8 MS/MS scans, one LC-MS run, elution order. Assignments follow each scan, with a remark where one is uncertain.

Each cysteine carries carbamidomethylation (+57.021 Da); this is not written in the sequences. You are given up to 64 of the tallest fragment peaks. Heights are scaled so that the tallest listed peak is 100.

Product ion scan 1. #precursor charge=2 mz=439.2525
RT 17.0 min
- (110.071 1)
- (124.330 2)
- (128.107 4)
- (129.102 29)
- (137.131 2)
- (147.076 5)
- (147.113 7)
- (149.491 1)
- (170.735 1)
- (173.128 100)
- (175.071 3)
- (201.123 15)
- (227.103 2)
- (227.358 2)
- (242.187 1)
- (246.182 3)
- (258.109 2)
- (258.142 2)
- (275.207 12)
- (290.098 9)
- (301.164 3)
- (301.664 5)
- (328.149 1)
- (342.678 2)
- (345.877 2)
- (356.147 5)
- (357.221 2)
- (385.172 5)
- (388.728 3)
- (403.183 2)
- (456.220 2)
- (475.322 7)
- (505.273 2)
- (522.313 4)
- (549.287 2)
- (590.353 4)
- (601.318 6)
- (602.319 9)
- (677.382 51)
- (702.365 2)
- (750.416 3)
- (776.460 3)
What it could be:
#1 TVSDSIKK: fairly confident
Molecular formula: C37H68N10O14
Residues the ladder does not order: S5-I6
Peaks accounted for:
- (110.071 1) [n/a]
- (124.330 2) [n/a]
- (128.107 4) [n/a]
- (129.102 29) [y1-H2O]
- (137.131 2) [n/a]
- (147.076 5) [n/a]
- (147.113 7) [y1]
- (149.491 1) [n/a]
- (170.735 1) [n/a]
- (173.128 100) [a2]
- (175.071 3) [n/a]
- (201.123 15) [b2]
- (227.103 2) [n/a]
- (227.358 2) [n/a]
- (242.187 1) [int IK]
- (246.182 3) [n/a]
- (258.109 2) [n/a]
- (258.142 2) [n/a]
- (275.207 12) [y2]
- (290.098 9) [int SDS]
- (301.164 3) [n/a]
- (301.664 5) [n/a]
- (328.149 1) [n/a]
- (342.678 2) [n/a]
- (345.877 2) [n/a]
- (356.147 5) [n/a]
- (357.221 2) [n/a]
- (385.172 5) [b4-H2O]
- (388.728 3) [y7^2]
- (403.183 2) [b4]
- (456.220 2) [n/a]
- (475.322 7) [y4]
- (505.273 2) [n/a]
- (522.313 4) [n/a]
- (549.287 2) [n/a]
- (590.353 4) [y5]
- (601.318 6) [n/a]
- (602.319 9) [n/a]
- (677.382 51) [y6]
- (702.365 2) [n/a]
- (750.416 3) [n/a]
- (776.460 3) [y7]

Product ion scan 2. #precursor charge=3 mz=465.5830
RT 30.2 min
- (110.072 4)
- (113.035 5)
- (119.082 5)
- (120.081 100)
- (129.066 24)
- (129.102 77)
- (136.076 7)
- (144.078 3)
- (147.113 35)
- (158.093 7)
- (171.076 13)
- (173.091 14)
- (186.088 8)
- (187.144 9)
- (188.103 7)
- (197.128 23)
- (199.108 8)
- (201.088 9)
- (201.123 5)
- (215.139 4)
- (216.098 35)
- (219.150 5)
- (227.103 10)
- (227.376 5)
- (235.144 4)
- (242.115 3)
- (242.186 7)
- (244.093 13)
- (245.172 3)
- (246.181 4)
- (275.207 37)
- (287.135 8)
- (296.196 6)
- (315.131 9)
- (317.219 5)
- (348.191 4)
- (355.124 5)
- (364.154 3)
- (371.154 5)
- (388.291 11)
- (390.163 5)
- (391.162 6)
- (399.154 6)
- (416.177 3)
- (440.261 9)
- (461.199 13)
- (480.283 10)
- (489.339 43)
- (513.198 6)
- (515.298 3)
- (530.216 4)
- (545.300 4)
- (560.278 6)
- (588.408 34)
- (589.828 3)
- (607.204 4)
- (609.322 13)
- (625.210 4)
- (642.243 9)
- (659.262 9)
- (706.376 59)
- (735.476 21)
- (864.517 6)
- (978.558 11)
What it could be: unidentified

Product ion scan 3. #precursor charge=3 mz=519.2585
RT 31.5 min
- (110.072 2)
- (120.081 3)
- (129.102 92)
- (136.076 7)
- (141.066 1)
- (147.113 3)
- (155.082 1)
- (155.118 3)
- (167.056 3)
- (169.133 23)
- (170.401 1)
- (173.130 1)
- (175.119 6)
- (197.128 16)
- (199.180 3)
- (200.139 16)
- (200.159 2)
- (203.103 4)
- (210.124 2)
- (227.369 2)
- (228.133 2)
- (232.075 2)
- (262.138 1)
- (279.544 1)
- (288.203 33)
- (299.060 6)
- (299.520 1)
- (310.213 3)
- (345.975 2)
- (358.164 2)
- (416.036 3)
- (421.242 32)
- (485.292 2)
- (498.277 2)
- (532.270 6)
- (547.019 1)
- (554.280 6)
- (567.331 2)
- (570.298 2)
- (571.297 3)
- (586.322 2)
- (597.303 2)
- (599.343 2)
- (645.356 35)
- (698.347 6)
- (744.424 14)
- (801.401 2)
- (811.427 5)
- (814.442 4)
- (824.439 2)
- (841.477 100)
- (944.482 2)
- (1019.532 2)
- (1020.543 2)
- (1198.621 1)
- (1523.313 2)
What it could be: no confident match

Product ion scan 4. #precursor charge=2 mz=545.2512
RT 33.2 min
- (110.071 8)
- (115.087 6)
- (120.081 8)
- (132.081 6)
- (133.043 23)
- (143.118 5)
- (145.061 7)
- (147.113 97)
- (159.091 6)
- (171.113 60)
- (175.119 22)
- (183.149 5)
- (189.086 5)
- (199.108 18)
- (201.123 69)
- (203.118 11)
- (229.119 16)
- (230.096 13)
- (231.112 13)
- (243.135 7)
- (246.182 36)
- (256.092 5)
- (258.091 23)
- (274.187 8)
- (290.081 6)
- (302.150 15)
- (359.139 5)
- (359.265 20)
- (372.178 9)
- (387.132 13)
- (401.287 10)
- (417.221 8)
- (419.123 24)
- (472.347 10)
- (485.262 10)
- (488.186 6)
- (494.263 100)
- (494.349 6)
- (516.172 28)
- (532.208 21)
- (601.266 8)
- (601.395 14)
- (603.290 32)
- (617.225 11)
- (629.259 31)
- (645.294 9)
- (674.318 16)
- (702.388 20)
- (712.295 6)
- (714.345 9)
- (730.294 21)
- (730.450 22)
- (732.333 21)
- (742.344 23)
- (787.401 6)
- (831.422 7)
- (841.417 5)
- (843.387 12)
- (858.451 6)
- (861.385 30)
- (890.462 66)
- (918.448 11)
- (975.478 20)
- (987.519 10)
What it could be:
#1 DLEEWNQR: leaning
Peaks accounted for:
- (110.071 8) [n/a]
- (115.087 6) [n/a]
- (120.081 8) [n/a]
- (132.081 6) [n/a]
- (133.043 23) [n/a]
- (143.118 5) [n/a]
- (145.061 7) [n/a]
- (147.113 97) [n/a]
- (159.091 6) [immonium W]
- (171.113 60) [n/a]
- (175.119 22) [y1]
- (183.149 5) [n/a]
- (189.086 5) [n/a]
- (199.108 18) [n/a]
- (201.123 69) [a2]
- (203.118 11) [n/a]
- (229.119 16) [b2]
- (230.096 13) [n/a]
- (231.112 13) [n/a]
- (243.135 7) [n/a]
- (246.182 36) [n/a]
- (256.092 5) [n/a]
- (258.091 23) [n/a]
- (274.187 8) [n/a]
- (290.081 6) [n/a]
- (302.150 15) [y4^2]
- (359.139 5) [n/a]
- (359.265 20) [n/a]
- (372.178 9) [int LEE]
- (387.132 13) [n/a]
- (401.287 10) [n/a]
- (417.221 8) [y3]
- (419.123 24) [n/a]
- (472.347 10) [n/a]
- (485.262 10) [n/a]
- (488.186 6) [n/a]
- (494.263 100) [n/a]
- (494.349 6) [n/a]
- (516.172 28) [n/a]
- (532.208 21) [n/a]
- (601.266 8) [n/a]
- (601.395 14) [n/a]
- (603.290 32) [y4]
- (617.225 11) [n/a]
- (629.259 31) [n/a]
- (645.294 9) [n/a]
- (674.318 16) [n/a]
- (702.388 20) [n/a]
- (712.295 6) [n/a]
- (714.345 9) [y5-H2O]
- (730.294 21) [n/a]
- (730.450 22) [n/a]
- (732.333 21) [y5]
- (742.344 23) [n/a]
- (787.401 6) [n/a]
- (831.422 7) [n/a]
- (841.417 5) [n/a]
- (843.387 12) [y6-H2O]
- (858.451 6) [n/a]
- (861.385 30) [y6]
- (890.462 66) [n/a]
- (918.448 11) [n/a]
- (975.478 20) [n/a]
- (987.519 10) [n/a]
Another precursor seems to contribute: TPCEEILVK (2+), giving 147.113 [y1], 199.108 [b2], 246.182 [y2], 359.139 [b3], 359.265 [y3], 472.347 [y4], 601.395 [y5], 617.225 [b5], 890.462 [y7], 987.519 [y8]

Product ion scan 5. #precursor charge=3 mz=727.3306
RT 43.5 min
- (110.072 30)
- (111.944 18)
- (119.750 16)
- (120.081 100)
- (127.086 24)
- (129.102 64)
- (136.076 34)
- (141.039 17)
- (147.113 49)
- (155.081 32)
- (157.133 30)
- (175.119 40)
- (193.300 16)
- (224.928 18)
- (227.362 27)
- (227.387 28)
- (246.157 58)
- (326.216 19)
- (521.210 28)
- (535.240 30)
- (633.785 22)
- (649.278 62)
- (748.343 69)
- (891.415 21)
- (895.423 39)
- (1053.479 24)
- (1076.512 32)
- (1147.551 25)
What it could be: not identified

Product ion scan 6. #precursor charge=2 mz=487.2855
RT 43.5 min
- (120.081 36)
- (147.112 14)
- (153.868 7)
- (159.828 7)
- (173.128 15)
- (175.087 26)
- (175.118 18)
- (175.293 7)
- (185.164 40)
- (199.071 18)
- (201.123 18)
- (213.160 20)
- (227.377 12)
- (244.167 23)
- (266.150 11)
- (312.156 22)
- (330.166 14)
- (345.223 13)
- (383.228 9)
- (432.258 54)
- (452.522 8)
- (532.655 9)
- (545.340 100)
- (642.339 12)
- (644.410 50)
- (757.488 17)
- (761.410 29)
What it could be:
#1 ESLVISGLR: fairly confident
Molecular formula: C42H76N12O14
Residues the ladder does not order: E1-S2, G7-L8
Peaks accounted for:
- (120.081 36) [n/a]
- (147.112 14) [n/a]
- (153.868 7) [n/a]
- (159.828 7) [n/a]
- (173.128 15) [int SL-CO]
- (175.087 26) [n/a]
- (175.118 18) [y1]
- (175.293 7) [n/a]
- (185.164 40) [int LV-CO]
- (199.071 18) [b2-H2O]
- (201.123 18) [int SL]
- (213.160 20) [int LV]
- (227.377 12) [n/a]
- (244.167 23) [n/a]
- (266.150 11) [n/a]
- (312.156 22) [b3-H2O]
- (330.166 14) [b3]
- (345.223 13) [y3]
- (383.228 9) [n/a]
- (432.258 54) [y4]
- (452.522 8) [n/a]
- (532.655 9) [n/a]
- (545.340 100) [y5]
- (642.339 12) [n/a]
- (644.410 50) [y6]
- (757.488 17) [y7]
- (761.410 29) [n/a]

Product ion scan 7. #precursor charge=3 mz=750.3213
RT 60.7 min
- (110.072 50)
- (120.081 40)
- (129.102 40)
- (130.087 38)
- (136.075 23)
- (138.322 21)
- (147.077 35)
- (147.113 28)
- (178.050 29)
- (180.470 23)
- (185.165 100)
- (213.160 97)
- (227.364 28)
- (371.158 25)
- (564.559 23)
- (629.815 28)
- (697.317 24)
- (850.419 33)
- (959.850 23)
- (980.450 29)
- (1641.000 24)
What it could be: no confident match

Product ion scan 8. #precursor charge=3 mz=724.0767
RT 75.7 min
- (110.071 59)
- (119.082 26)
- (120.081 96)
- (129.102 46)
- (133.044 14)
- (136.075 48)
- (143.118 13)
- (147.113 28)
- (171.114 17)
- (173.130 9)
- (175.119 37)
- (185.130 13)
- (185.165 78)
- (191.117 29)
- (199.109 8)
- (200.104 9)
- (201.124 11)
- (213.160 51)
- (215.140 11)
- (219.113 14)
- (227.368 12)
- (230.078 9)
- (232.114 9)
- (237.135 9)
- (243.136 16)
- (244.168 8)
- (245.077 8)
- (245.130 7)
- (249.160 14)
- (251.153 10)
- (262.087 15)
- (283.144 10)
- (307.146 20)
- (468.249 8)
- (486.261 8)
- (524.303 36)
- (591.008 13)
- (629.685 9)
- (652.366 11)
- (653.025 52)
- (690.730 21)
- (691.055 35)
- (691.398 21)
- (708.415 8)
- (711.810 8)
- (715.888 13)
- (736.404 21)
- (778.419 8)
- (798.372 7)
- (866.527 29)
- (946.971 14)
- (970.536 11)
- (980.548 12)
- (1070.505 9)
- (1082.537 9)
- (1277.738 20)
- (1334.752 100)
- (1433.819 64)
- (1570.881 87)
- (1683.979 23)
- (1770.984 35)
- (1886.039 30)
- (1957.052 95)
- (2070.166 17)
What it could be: unidentified

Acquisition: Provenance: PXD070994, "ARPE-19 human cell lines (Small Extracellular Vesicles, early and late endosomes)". Taxonomy: Homo sapiens. The study asks how LAMP2A, whose levels decline with aging, affects endosomal maturation, the protein content of endosomes and the exosome pathway in retinal pigment epithelial cells. Wild-type and knockout ARPE-19 cells were compared by label-free proteomics of small extracellular vesicles, early endosomes and late endosomes. Sample conditions: strain: ARPE-19; material: small extracellular vesicles. The sample was digested using trypsin. The instrument was Q Exactive HF.